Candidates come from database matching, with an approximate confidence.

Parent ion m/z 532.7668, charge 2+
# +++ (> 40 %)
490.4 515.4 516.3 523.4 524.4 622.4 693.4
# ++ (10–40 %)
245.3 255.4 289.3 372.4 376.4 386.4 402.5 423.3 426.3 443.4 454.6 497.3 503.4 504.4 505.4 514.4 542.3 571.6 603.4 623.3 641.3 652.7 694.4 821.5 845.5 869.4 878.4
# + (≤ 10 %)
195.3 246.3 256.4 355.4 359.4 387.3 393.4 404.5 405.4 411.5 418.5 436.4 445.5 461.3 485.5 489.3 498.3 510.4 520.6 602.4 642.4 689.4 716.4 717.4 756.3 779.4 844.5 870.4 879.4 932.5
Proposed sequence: WGQAVFSGGR (firm, 99%)
Elemental formula: C48H69N15O13; Precursor mass error: -0.8 ppm; Bond coverage: 7 of 9; Organism: Chlamydomonas reinhardtii; Measured neutral mass: 1063.519 Da; Order not fixed by the main ion series: G8-R10
Labelled peaks: 289.3 = y3+ | 355.4 = b3-NH3+ | 359.4 = y4-NH3+ | 372.4 = b3+ | 376.4 = y4+ | 411.5 = y8++ | 426.3 = b4-NH3+ | 443.4 = b4+ | 523.4 = y5+ | 542.3 = b5+ | 622.4 = y6+ | 623.3 = y6+ isotope | 689.4 = b6+ | 693.4 = y7+ | 694.4 = y7+ isotope | 821.5 = y8+ | 878.4 = y9+ | 879.4 = y9+ isotope

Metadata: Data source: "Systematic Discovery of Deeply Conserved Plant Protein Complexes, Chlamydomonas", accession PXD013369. The sample was sourced from Chlamydomonas reinhardtii. Sample details: run type: fraction series; material: whole cells; fraction: 50. Proteolytic enzyme: trypsin. Fragment ions were generated by CID. Expect fragment mass errors of up to 0.5 m/z.